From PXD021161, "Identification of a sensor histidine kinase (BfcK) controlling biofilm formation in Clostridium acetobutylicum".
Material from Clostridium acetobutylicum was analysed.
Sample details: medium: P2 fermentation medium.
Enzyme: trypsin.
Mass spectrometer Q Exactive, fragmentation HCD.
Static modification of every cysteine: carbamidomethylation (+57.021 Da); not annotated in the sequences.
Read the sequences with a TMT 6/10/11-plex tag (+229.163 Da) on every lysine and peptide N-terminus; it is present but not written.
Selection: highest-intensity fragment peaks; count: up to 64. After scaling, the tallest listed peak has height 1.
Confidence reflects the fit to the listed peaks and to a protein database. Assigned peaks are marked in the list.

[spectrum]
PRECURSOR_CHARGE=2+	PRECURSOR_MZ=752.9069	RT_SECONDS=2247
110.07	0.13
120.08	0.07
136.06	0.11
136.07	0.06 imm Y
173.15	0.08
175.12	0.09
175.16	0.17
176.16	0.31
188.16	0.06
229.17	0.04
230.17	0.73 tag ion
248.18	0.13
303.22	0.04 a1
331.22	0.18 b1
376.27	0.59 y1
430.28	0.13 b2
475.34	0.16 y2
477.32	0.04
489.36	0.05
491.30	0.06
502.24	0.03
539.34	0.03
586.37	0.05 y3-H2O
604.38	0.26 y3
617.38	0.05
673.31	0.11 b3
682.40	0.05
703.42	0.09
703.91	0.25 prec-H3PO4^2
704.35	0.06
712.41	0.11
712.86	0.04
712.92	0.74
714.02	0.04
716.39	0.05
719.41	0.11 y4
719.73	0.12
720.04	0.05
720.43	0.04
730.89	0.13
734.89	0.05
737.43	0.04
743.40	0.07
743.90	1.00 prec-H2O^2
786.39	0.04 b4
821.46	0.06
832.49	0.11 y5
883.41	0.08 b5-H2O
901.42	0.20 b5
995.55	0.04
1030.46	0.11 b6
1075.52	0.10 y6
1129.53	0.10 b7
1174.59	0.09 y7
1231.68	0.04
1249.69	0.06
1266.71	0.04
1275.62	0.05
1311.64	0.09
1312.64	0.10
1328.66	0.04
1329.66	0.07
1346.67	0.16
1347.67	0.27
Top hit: TVY(ph)LDEVK
Reliability: 0.99
Elemental formula: C60[13C]8H112N11[15N]2O22P
Monoisotopic mass: 1503.7992 Da
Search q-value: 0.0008
Protein: branched-chain-amino-acid transaminase (ilvE, Q97J07)
Residues whose order the peaks leave open: none